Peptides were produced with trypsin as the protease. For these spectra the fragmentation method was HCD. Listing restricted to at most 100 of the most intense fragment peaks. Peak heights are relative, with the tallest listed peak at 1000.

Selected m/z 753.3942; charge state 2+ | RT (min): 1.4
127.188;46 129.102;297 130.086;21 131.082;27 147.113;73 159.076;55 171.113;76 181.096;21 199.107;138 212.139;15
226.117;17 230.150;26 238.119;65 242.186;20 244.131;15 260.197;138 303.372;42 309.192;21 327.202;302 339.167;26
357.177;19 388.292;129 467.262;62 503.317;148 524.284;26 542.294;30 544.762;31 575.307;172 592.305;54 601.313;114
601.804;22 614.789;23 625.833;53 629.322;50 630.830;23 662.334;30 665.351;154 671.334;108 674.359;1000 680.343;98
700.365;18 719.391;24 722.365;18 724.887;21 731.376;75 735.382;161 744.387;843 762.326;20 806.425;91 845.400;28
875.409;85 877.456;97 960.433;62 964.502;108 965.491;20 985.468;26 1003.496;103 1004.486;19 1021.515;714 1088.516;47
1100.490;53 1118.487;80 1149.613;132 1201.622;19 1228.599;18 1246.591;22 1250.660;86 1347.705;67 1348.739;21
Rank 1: GTPTKGSASTDDKLK - 0.99
Elemental formula: C62H108N18O25; Calculated mass: 1504.7733 Da; Mass error: +0.4 ppm; Intensity explained: 88%; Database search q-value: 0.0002; Observed mass: 1504.774 Da
What each peak is: {"y1": 147.113, "y2": 260.197, "y3": 388.292, "y4": 503.317, "y6": 719.391, "y7": 806.425, "y8": 877.456, "y9": 964.502, "y10": 1021.515, "y11": 1149.613, "y11^2": 575.307, "y12": 1250.660, "y12^2": 625.833, "y13": 1347.705, "y13^2": 674.359, "y14^2": 724.887, "b2": 159.076, "b4": 357.177, "b6": 542.294, "b7": 629.322, "b8": 700.365, "b12": 1118.487, "b13": 1246.591, "b14^2": 680.343, "y1-H2O": 129.102, "y1-NH3": 130.086, "y2-H2O": 242.186, "y5-NH3": 601.313, "y10-H2O": 1003.496, "y10-NH3": 1004.486, "y13-H2O^2": 665.351, "b3-H2O": 238.119, "b4-H2O": 339.167, "b5-H2O": 467.262, "b6-H2O": 524.284, "b11-H2O": 985.468, "b12-H2O": 1100.490, "b13-H2O^2": 614.789, "b14-H2O^2": 671.334, "a2": 131.082, "parent-H2O^2": 744.387, "internal-TP-CO": 171.113, "internal-TP-H2O": 181.096, "internal-TP": 199.107, "internal-TK-H2O": 212.139, "internal-TK": 230.150, "internal-DK": 244.131, "internal-PTK-H2O": 309.192, "internal-PTK": 327.202}